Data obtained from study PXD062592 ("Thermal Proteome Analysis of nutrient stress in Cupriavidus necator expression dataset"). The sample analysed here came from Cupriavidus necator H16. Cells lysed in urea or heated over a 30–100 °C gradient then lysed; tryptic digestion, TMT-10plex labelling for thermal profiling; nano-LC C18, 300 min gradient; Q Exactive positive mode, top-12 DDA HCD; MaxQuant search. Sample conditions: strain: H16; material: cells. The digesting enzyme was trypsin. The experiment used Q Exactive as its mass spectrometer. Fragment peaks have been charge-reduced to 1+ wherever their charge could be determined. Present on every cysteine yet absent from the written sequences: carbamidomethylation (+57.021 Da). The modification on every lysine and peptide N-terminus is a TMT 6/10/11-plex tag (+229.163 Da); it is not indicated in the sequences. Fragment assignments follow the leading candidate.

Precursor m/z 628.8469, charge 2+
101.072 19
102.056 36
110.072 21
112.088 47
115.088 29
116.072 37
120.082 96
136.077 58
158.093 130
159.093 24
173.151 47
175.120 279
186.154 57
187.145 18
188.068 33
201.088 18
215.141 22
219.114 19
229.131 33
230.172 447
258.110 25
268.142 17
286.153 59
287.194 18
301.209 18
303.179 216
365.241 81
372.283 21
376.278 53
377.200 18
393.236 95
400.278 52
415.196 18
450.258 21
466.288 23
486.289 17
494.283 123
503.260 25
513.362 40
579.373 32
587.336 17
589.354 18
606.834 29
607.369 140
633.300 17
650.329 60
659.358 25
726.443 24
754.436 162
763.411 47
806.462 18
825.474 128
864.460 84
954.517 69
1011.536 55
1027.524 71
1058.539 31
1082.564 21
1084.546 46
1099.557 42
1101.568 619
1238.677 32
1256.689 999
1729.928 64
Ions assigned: [(175.120, "y1"), (303.179, "y3"), (503.260, "y5"), (650.329, "y6"), (763.411, "y7"), (864.460, "y8"), (393.236, "b1"), (494.283, "b2"), (607.369, "b3"), (754.436, "b4"), (825.474, "b5"), (954.517, "b6"), (1011.536, "b7"), (158.093, "y1-NH3"), (229.131, "y2-NH3"), (286.153, "y3-NH3"), (415.196, "y4-NH3"), (633.300, "y6-NH3"), (589.354, "b3-H2O"), (365.241, "a1"), (466.288, "a2"), (579.373, "a3"), (726.443, "a4"), (1256.689, "prec"), (258.110, "int AEG"), (102.056, "imm E"), (112.088, "imm R-NH3"), (120.082, "imm F"), (136.077, "imm Y"), (230.172, "whole tag")]
Assignment: YTIFAEGAR
Estimated confidence: 0.99
Elemental formula: C55[13C]4H90N13[15N]O16
Share of listed intensity explained: 69%
Bonds covered: 8 of 8
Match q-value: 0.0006
Source protein: Electron transfer flavoprotein-ubiquinone oxidoreductase (fixC, Q0KC07)
Taxon: Cupriavidus necator
Neutral mass: 1255.679 Da
Order taken from the database: none